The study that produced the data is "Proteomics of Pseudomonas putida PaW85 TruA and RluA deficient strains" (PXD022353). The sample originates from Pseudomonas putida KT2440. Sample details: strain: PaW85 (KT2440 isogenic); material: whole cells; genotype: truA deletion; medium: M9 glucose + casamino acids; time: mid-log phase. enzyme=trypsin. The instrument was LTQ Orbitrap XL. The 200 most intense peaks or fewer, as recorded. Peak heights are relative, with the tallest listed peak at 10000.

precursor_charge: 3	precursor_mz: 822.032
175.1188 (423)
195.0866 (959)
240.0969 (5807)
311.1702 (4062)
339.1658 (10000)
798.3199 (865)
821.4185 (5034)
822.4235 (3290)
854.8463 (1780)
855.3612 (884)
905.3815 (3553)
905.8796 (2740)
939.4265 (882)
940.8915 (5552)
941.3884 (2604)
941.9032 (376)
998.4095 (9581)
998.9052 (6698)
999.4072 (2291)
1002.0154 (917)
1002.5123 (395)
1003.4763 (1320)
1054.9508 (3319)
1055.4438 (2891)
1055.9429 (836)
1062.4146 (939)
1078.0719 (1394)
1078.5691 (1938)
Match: QQVLDATLEQFEHC[Carbamidomethyl]DNMTER
Assignment confidence: highly likely
Could also be: none close
Chemical formula: C101H158N30O38S2; Theoretical neutral mass: 2463.0795 Da; Intensity explained: 74%; Backbone bonds with an ion: 8 of 19; Protein match: Aminopeptidase N (pepN, Q88LB8); Species: Pseudomonas putida; Neutral mass: 2463.074 Da; Order not fixed by the main ion series: Q1-V3, E9-E12, H13-E19
Interpreted peaks:
y1 175.1188
y8 1062.4146
y12²⁺ 798.3199
y13²⁺ 854.8463
y14²⁺ 905.3815
y15²⁺ 940.8915
y16²⁺ 998.4095
y17²⁺ 1054.9508
b2-NH3 240.0969
b3-NH3 339.1658
y14²⁺ isotope 905.8796
y15²⁺ isotope 941.3884
y16²⁺ isotope 998.9052
y16²⁺ 2nd isotope 999.4072
y17²⁺ isotope 1055.4438
y17²⁺ 2nd isotope 1055.9429